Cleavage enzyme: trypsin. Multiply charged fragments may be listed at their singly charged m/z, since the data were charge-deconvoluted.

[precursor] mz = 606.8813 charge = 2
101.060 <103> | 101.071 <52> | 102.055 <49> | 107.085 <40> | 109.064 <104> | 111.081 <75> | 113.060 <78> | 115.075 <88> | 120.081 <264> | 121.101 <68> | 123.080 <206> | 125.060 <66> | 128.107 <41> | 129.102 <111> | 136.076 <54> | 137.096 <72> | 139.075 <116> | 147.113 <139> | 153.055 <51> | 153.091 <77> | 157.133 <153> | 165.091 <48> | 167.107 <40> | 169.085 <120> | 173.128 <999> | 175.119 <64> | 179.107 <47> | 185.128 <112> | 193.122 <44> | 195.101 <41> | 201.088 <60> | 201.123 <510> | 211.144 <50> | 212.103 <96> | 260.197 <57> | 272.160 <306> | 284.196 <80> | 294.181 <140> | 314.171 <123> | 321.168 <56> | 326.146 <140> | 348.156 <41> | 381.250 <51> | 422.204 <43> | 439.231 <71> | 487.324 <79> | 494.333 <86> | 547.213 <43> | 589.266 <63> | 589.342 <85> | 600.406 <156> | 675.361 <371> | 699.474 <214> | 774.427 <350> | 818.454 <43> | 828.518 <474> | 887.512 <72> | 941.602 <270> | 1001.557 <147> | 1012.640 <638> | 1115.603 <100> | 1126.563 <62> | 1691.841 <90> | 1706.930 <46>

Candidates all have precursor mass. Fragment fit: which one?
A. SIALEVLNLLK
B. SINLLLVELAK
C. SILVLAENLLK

Answer: A

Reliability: 99%
Explained peaks: 102.055 is imm E | 129.102 is y1-H2O | 147.113 is y1 | 157.133 is int. IA-CO | 173.128 is a2 | 185.128 is int. IA | 201.123 is b2 | 260.197 is y2 | 272.160 is b3 | 314.171 is int. ALE | 487.324 is y4 | 600.406 is y5 | 699.474 is y6 | 828.518 is y7 | 941.602 is y8 | 1012.640 is y9